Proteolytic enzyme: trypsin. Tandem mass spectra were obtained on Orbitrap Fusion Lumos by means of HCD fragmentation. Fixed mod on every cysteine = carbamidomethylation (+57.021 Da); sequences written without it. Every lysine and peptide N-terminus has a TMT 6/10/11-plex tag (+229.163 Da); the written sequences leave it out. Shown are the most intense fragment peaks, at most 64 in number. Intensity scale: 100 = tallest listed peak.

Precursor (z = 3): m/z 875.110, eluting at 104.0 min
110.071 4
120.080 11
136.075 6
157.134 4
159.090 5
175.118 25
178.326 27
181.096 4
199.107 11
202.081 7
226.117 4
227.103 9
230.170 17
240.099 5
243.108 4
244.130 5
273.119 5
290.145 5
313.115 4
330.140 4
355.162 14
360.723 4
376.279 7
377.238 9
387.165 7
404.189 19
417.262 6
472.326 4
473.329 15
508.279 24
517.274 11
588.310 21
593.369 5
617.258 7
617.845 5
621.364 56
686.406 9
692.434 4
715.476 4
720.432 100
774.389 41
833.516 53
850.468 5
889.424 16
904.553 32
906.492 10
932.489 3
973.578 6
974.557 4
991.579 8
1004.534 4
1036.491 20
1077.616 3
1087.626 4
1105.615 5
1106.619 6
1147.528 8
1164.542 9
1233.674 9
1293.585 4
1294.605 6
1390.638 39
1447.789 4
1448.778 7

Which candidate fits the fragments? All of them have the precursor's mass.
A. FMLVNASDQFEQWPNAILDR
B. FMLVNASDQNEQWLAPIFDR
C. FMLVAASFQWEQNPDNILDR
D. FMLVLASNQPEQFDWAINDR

The answer is D, FMLVLASNQPEQFDWAINDR.

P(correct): 99%
Marked peaks: 175.118 y1, 290.145 y2, 404.189 y3, 517.274 y4, 588.310 y5, 774.389 y6, 889.424 y7, 1036.491 y8, 1164.542 y9, 1293.585 y10, 1390.638 y11, 377.238 b1, 508.279 b2, 621.364 b3, 720.432 b4, 833.516 b5, 904.553 b6, 991.579 b7, 273.119 y2-17, 387.165 y3-17, 973.578 b7-18, 1087.626 b8-18, 593.369 a3, 692.434 a4, 199.107 internal PE-28, 202.081 internal SN, 226.117 internal QP, 227.103 internal PE, 243.108 internal NQ, 330.140 internal SNQ, 355.162 internal QPE, 617.258 internal PEQFD, 120.080 immonium F, 159.090 immonium W, 230.170 cleaved tag